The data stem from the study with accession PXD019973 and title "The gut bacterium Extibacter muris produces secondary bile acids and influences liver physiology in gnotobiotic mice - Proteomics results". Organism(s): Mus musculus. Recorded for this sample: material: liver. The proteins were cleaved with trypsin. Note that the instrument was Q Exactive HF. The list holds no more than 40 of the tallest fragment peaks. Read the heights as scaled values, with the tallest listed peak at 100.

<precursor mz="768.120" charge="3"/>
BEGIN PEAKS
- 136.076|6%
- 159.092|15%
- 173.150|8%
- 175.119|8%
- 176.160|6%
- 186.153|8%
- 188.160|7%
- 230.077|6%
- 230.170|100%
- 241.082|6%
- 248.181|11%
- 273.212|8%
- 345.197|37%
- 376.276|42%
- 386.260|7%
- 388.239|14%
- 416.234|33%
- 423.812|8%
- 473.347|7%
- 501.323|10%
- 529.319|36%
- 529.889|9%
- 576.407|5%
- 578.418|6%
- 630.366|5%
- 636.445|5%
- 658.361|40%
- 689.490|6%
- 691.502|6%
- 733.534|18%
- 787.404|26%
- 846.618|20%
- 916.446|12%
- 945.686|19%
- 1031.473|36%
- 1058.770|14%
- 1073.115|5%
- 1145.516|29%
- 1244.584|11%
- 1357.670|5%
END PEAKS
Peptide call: (tmt)-DALEEEDNVLVLK(tmt)K(tmt) 0.99
Mods: a TMT 6/10/11-plex tag on the N-terminus, a TMT 6/10/11-plex tag on K13 and a TMT 6/10/11-plex tag on K14
Calculated mass: 2301.3400 Da
Bonds covered: 13 of 13
Protein: Protein disulfide-isomerase (P4hb, P09103)
Residues: 20-33
Taxon: Mus musculus
Observed mass: 2301.338 Da
Termini: one end was not made by the enzyme
Matched peaks: 376.276 (y1) | 733.534 (y2) | 846.618 (y3) | 423.812 (y3++) | 945.686 (y4) | 473.347 (y4++) | 1058.770 (y5) | 529.889 (y5++) | 636.445 (y7++) | 345.197 (b1) | 416.234 (b2) | 529.319 (b3) | 658.361 (b4) | 787.404 (b5) | 916.446 (b6) | 1031.473 (b7) | 1145.516 (b8) | 1244.584 (b9) | 1357.670 (b10) | 388.239 (a2) | 501.323 (a3) | 630.366 (a4) | 230.077 (internal DN) | 230.170 (tag ion)